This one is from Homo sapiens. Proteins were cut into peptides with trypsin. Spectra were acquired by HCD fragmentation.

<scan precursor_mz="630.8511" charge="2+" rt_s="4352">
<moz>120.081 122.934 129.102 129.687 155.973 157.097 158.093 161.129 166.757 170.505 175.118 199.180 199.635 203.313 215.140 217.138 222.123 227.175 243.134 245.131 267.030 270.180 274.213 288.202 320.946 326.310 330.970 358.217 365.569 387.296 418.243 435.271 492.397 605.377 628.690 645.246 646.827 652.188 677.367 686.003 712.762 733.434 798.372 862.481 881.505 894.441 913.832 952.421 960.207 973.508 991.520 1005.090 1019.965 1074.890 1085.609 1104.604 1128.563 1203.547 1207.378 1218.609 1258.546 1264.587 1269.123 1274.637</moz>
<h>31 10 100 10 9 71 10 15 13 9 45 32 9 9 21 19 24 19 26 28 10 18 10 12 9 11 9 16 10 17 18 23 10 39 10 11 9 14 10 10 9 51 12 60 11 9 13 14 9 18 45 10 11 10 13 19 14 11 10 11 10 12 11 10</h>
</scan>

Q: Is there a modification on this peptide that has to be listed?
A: Modified: yes (carbamylation on the N-terminus).

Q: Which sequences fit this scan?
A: [+43.0058]-LLEEQGIFLR (confidence 0.99)

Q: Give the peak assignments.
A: imm(F) 120.081 | a1 129.102 | b1 157.097 | y1-NH3 158.093 | y1 175.118 | int LE-CO 215.140 | int LE 243.134 | b2 270.180 | y2 288.202 | y3-NH3 418.243 | y3 435.271 | y5 605.377 | y6 733.434 | y7 862.481 | y8 991.520 | y9 1104.604

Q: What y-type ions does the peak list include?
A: y1, y2, y3, y5, y6, y7, y8 and y9.